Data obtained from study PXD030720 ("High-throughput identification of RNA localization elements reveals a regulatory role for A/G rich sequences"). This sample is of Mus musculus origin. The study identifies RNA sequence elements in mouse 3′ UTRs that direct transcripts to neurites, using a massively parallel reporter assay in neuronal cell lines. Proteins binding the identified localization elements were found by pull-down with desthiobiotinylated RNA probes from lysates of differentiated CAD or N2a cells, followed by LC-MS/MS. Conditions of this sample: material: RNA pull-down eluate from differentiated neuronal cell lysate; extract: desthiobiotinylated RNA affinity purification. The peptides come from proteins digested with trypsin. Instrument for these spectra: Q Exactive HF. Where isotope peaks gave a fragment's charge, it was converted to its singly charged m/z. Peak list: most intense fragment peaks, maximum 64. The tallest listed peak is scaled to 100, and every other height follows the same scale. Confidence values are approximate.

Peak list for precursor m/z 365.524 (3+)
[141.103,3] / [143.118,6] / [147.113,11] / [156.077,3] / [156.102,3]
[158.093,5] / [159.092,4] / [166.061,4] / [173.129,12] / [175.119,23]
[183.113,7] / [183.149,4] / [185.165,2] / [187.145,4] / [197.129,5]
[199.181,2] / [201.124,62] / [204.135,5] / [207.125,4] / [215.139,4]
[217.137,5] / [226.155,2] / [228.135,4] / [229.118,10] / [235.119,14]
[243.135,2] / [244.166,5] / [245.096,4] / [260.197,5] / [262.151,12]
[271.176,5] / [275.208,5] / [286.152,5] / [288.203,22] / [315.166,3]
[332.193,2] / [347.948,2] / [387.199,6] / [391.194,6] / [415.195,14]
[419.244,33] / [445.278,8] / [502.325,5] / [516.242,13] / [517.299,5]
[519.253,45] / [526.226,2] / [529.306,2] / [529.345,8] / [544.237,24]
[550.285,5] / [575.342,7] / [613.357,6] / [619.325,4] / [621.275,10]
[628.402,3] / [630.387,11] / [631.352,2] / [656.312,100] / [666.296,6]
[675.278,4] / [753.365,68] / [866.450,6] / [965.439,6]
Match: DLLPHQESR, probability 0.99
Modified residues: none
Molecular formula: C46H75N15O16
Theoretical neutral mass: 1093.5516 Da
Bond coverage: 7 of 8
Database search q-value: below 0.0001
Protein: Activating signal cointegrator 1 (Trip4, Q9QXN3)
Species: Mus musculus
Measured neutral mass: 1093.550 Da
Order not shown by the fragments: D1-L2
Assignments:
ion	m/z
y(1)-NH3	158.093
y(1)	175.119
a(2)	201.124
PH-CO internal	207.125
b(2)	229.118
PH internal	235.119
y(2)	262.151
y(3)	391.194
y(4)	519.253
y(5)	656.312
y(6)	753.365
y(7)	866.450